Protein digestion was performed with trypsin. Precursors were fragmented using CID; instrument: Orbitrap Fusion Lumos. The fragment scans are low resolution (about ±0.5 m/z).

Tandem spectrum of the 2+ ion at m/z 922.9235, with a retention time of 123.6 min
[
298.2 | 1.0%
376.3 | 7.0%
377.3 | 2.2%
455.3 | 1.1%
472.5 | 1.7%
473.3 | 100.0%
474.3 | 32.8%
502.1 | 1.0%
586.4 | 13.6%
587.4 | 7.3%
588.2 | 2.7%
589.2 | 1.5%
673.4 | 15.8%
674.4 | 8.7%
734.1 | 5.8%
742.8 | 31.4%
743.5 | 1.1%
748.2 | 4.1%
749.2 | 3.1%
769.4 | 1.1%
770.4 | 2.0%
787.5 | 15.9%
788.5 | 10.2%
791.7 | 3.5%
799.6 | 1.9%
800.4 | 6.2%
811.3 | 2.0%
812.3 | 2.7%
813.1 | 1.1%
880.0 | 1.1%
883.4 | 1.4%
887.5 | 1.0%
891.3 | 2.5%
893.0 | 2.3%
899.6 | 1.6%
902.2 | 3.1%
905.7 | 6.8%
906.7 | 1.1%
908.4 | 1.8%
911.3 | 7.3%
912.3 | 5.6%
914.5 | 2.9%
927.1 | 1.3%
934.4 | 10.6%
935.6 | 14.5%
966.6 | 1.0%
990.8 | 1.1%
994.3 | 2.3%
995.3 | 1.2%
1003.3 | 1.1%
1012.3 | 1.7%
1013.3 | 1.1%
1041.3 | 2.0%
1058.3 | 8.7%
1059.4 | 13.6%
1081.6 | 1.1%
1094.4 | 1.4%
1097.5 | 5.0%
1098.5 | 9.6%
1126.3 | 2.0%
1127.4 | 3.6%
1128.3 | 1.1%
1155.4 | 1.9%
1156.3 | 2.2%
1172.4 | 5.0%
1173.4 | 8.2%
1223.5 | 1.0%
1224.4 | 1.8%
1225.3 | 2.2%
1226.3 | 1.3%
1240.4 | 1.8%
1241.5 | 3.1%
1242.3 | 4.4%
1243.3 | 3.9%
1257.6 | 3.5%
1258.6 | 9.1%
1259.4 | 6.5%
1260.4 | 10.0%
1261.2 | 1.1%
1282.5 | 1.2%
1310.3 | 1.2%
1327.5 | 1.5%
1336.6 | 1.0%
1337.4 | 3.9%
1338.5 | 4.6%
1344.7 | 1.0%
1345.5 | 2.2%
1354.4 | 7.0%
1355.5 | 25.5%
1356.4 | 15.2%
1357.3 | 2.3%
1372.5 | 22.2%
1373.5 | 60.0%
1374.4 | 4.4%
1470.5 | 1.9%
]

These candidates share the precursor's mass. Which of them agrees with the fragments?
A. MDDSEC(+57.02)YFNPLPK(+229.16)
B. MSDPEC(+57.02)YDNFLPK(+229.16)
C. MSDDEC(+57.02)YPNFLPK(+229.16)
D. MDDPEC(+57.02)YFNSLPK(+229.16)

Pick D, MDDPEC(+57.02)YFNSLPK(+229.16). Matched ions (b and y): 8 for A, 6 for B, 6 for C and 17 for D.

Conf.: secure, 99%
What each peak is: 473.3 is y2; 474.3 is y2 isotope; 742.8 is y10^2+; 1355.5 is b11-NH3; 1372.5 is b11; 787.5 is y5; 673.4 is y4; 1356.4 is b11-NH3 isotope; 586.4 is y3; 934.4 is y6; 788.5 is y5 isotope; 1058.3 is b8; 674.4 is y4 isotope; 911.3 is b7; 1354.4 is b11-H2O; 376.3 is y1; 1259.4 is b10; 1097.5 is y7; 1172.4 is b9; 1242.3 is b10-NH3; 748.2 is b6; 1243.3 is b10-NH3 isotope; 1257.6 is y8; 1241.5 is b10-H2O; 588.2 is b5; 377.3 is y1 isotope